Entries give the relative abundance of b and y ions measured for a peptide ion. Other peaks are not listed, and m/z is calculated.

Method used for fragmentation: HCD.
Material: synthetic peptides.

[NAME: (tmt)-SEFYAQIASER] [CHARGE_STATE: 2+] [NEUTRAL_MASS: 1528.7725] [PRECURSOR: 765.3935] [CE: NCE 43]
(175.119 100.0) = y(1), (304.162 10.0) = y(2), (317.202 33.0) = b(1)
(391.194 12.0) = y(3), (446.245 78.0) = b(2), (462.231 21.0) = y(4)
(575.315 15.0) = y(5), (593.313 86.0) = b(3), (703.373 8.0) = y(6)
(756.377 87.0) = b(4), (774.410 15.0) = y(7), (827.414 57.0) = b(5)
(937.474 15.0) = y(8), (955.472 52.0) = b(6), (1068.556 5.0) = b(7)
(1084.542 18.0) = y(9), (1139.593 3.0) = b(8), (1213.585 9.0) = y(10)
(1355.668 10.0) = b(10)

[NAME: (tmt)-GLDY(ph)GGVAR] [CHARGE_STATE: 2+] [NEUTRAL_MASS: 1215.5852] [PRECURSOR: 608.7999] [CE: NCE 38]
(175.119 100.0) = y(1), (230.137 3.0) = y(5)++, (246.156 35.0) = y(2)
(287.192 21.0) = b(1), (345.224 10.0) = y(3), (400.276 15.0) = b(2)
(402.246 5.0) = y(4), (459.267 9.0) = y(5), (515.303 81.0) = b(3)
(702.297 59.0) = y(6), (758.332 9.0) = b(4), (815.354 11.0) = b(5)
(817.324 12.0) = y(7), (872.375 58.0) = b(6), (930.408 7.0) = y(8)
(971.444 36.0) = b(7), (1042.481 34.0) = b(8)

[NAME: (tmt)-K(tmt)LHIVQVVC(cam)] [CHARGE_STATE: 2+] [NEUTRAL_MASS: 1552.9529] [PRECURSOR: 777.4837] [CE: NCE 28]
(179.048 8.0) = y(1), (278.117 7.0) = y(2), (377.185 1.0) = y(3)
(475.831 18.0) = b(4)++, (505.244 3.0) = y(4), (525.365 27.0) = b(5)++
(587.428 3.0) = b(1), (589.395 80.0) = b(6)++, (604.312 1.0) = y(5)
(638.929 100.0) = b(7)++, (688.463 81.0) = b(8)++, (700.512 2.0) = b(2)
(837.571 4.0) = b(3), (950.655 4.0) = b(4), (1049.724 5.0) = b(5)
(1177.782 2.0) = b(6), (1276.851 1.0) = b(7)

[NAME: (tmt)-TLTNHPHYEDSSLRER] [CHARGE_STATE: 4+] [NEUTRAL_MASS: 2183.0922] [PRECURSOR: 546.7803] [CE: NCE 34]
(175.119 80.0) = y(1), (304.162 10.0) = y(2), (330.693 3.0) = y(5)++
(331.218 19.0) = b(1), (374.209 82.0) = y(6)++, (398.729 12.0) = b(5)++
(431.206 46.0) = y(10)+++, (431.723 13.0) = y(7)++, (444.302 17.0) = b(2)
(463.557 35.0) = y(11)+++, (496.244 16.0) = y(8)++, (509.243 2.0) = y(12)+++
(515.785 8.0) = b(7)++, (545.350 32.0) = b(3), (577.775 84.0) = y(9)++
(597.317 3.0) = b(8)++, (646.305 56.0) = y(10)++, (659.393 100.0) = b(4)
(694.831 65.0) = y(11)++, (719.352 11.0) = b(10)++, (747.411 11.0) = y(6)
(796.451 31.0) = b(5), (820.382 4.0) = y(13)++, (862.438 6.0) = y(7)
(991.480 3.0) = y(8), (1154.544 4.0) = y(9)

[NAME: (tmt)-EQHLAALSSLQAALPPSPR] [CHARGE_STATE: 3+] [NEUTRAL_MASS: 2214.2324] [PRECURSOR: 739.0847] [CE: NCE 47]
(175.119 13.0) = y(1), (272.172 11.0) = y(2), (277.158 2.0) = y(5)++
(312.669 100.0) = b(3)++, (359.213 21.0) = b(1), (369.211 67.0) = b(4)++
(404.729 90.0) = b(5)++, (440.248 62.0) = b(6)++, (456.257 14.0) = y(4)
(487.271 60.0) = b(2), (496.790 6.0) = b(7)++, (540.306 2.0) = b(8)++
(553.309 45.0) = y(5), (624.330 66.0) = b(3), (666.393 6.0) = y(6)
(737.430 19.0) = y(7), (808.468 19.0) = y(8), (879.489 7.0) = b(6)
(880.499 2.0) = b(15)++, (936.526 4.0) = y(9), (992.573 2.0) = b(7)
(1049.610 1.0) = y(10), (1223.674 1.0) = y(12)

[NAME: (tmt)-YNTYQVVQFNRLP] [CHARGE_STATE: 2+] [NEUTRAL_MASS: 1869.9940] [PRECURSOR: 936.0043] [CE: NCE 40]
(116.071 12.0) = y(1), (229.155 7.0) = y(2), (385.256 11.0) = y(3)
(393.234 62.0) = b(1), (499.299 10.0) = y(4), (507.276 52.0) = b(2)
(608.324 50.0) = b(3), (646.367 13.0) = y(5), (771.387 60.0) = b(4)
(774.426 17.0) = y(6), (821.931 20.0) = b(11)++, (873.494 17.0) = y(7)
(899.446 100.0) = b(5), (972.562 17.0) = y(8), (998.514 72.0) = b(6)
(1097.583 32.0) = b(7), (1100.621 17.0) = y(9), (1225.641 14.0) = b(8)
(1263.684 13.0) = y(10), (1364.732 12.0) = y(11), (1478.775 17.0) = y(12)
(1486.753 6.0) = b(10)

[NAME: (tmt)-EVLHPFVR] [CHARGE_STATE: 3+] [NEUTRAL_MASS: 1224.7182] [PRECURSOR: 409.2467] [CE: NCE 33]
(175.119 14.0) = y(1), (259.658 40.0) = y(4)++, (274.187 9.0) = y(2)
(328.187 5.0) = y(5)++, (354.716 6.0) = b(4)++, (359.213 17.0) = b(1)
(421.256 30.0) = y(3), (458.281 61.0) = b(2), (476.776 1.0) = b(6)++
(518.309 100.0) = y(4), (571.365 90.0) = b(3), (655.367 4.0) = y(5)
(708.424 7.0) = b(4)

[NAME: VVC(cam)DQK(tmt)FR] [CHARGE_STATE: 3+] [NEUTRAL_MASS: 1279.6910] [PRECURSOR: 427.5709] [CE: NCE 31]
(175.119 18.0) = y(1), (199.144 5.0) = b(2), (322.187 1.0) = y(2)
(340.226 1.0) = y(3)++, (404.256 18.0) = y(4)++, (461.769 10.0) = y(5)++
(541.784 100.0) = y(6)++, (553.797 1.0) = b(7)++, (591.319 45.0) = y(7)++

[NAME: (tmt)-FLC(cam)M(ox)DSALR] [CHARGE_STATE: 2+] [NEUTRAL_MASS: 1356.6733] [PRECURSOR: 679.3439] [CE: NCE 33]
(175.119 52.0) = y(1), (288.203 3.0) = y(2), (377.239 27.0) = b(1)
(446.272 100.0) = y(4), (490.323 17.0) = b(2), (491.228 4.0) = y(8)++
(561.299 8.0) = y(5), (650.353 19.0) = b(3), (912.416 16.0) = b(5)
(981.449 9.0) = y(8), (999.448 3.0) = b(6), (1070.485 9.0) = b(7)
(1183.569 7.0) = b(8)

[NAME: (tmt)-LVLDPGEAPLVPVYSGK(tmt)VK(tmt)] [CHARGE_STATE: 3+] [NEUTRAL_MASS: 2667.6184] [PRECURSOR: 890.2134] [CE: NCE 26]
(343.254 10.0) = b(1), (376.276 8.0) = y(1), (442.323 14.0) = b(2)
(445.315 2.0) = y(4)++, (475.344 4.0) = y(2), (488.831 3.0) = y(5)++
(555.407 12.0) = b(3), (570.363 8.0) = y(6)++, (668.424 80.0) = y(8)++
(670.434 91.0) = b(4), (717.958 12.0) = y(9)++, (823.026 26.0) = y(11)++
(824.508 4.0) = b(6), (858.545 11.0) = y(12)++, (951.577 1.0) = y(14)++
(953.551 20.0) = b(7), (976.656 10.0) = y(5), (1000.103 66.0) = y(15)++
(1024.588 58.0) = b(8), (1057.617 6.0) = y(16)++, (1097.648 2.0) = b(17)++
(1114.159 8.0) = y(17)++, (1139.719 10.0) = y(6), (1147.182 3.0) = b(18)++
(1163.693 4.0) = y(18)++, (1234.724 12.0) = b(10), (1238.787 5.0) = y(7)
(1333.793 20.0) = b(11), (1335.840 100.0) = y(8), (1434.908 4.0) = y(9)
(1645.045 5.0) = y(11)

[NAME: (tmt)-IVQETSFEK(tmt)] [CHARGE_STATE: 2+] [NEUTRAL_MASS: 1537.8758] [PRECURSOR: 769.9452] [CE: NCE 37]
(343.254 100.0) = b(1), (376.276 52.0) = y(1), (442.323 51.0) = b(2)
(505.318 23.0) = y(2), (570.381 33.0) = b(3), (652.387 24.0) = y(3)
(699.424 32.0) = b(4), (739.419 31.0) = y(4), (800.472 18.0) = b(5)
(840.466 37.0) = y(5), (887.504 17.0) = b(6), (969.509 25.0) = y(6)
(1034.572 9.0) = b(7), (1097.568 26.0) = y(7), (1163.615 14.0) = b(8)
(1196.636 40.0) = y(8)